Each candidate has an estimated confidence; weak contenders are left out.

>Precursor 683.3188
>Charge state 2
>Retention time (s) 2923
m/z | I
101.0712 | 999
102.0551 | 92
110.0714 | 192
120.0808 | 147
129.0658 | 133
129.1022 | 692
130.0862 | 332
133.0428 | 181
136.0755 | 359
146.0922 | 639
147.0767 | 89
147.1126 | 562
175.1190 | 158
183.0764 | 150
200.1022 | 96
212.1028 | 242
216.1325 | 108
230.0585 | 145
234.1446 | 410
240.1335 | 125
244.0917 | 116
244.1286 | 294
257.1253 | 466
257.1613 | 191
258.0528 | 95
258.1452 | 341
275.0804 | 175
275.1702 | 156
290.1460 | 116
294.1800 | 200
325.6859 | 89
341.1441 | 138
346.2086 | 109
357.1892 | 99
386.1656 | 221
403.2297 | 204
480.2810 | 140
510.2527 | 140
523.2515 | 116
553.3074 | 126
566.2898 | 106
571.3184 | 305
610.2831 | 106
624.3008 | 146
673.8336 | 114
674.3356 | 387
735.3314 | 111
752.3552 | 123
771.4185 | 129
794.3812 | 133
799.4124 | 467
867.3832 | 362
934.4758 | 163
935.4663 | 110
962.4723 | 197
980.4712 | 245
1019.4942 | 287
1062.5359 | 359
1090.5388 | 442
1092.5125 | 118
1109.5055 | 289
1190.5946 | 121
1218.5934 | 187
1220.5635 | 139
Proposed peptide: [Carbamidomethyl]-AQEIDQTNDFK
Conf.: highly likely
Alternatives: none found
Modified residues: carbamidomethylation on the N-terminus
Elemental formula: C57H88N16O23
Matched intensity: 37%
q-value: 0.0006
Taxon: Mus musculus
Labelled peaks: y1 = 147.1126, y2 = 294.1800, y4 = 523.2515, y5 = 624.3008, y6 = 752.3552, y7 = 867.3832, y8 = 980.4712, y9 = 1109.5055, b1 = 129.0658, b2 = 257.1253, b3 = 386.1656, y1-H2O = 129.1022, y1-NH3 = 130.0862, y6-NH3 = 735.3314, y10-H2O++ = 610.2831, a1 = 101.0712, immonium E = 102.0551, immonium F = 120.0808

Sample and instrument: The sample originates from Mus musculus. Sample conditions: genotype: wild type. Proteolysis was carried out with trypsin. Run on Q Exactive Plus, fragmented with HCD.